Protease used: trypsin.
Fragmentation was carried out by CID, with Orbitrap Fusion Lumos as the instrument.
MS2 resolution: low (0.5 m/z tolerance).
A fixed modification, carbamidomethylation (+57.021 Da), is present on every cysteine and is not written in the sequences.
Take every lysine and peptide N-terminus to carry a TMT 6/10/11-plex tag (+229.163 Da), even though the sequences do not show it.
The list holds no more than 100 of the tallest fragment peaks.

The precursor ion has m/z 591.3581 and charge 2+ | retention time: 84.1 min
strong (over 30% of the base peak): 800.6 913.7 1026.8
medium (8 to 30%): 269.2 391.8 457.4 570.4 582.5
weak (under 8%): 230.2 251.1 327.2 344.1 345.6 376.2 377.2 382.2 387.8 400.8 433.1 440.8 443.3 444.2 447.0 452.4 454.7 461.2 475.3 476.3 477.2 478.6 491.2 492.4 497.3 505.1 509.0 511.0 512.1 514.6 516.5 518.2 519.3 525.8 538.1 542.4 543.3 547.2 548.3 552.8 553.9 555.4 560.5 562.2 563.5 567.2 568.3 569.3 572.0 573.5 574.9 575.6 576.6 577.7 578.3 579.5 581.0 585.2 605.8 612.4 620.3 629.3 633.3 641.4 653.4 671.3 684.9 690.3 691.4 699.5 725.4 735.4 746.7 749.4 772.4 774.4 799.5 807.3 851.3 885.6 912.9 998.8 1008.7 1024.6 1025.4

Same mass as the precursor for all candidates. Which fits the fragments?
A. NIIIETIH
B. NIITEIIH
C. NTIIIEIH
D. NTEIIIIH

B, sequence NIITEIIH. Matched b and y ions by option: 8 for A, 12 for B, 6 for C and 6 for D.

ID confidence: 99%
Annotation:
mz,ion
251.1,y2-H2O
269.2,y2
382.2,y3
457.4,b2
570.4,b3
582.5,precursor-H2O^2+
653.4,b4-H2O
671.3,b4
800.6,b5
885.6,a6
913.7,b6
1026.8,b7